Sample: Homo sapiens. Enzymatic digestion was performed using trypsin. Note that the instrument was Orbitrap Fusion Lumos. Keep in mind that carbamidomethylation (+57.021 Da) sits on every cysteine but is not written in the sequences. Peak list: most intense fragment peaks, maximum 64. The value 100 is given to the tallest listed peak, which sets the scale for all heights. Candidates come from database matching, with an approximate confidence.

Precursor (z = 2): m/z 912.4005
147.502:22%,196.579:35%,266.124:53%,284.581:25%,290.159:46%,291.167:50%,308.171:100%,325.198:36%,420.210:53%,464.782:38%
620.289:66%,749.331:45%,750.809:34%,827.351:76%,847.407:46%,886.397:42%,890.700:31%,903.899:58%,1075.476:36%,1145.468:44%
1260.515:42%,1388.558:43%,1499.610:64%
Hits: {"GLHQQDCVHEAEEGSK": "confident, 99%"}
Modified residues: only the fixed ones
Molecular formula: C73H114N24O29S
Precursor mass error: -2.2 ppm
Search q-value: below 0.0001
Protein's organism: Homo sapiens
Neutral mass: 1822.786 Da
Order taken from the database: G1-L2, D6-V8, A11-E12, G14-K16
Labelled peaks:
266.124 internal-HQ
290.159 b3-H2O
291.167 y3
308.171 b3
420.210 y4
620.289 y6
749.331 y7
827.351 y14²⁺
886.397 y8
1075.476 b9
1260.515 y11
1499.610 y13-NH3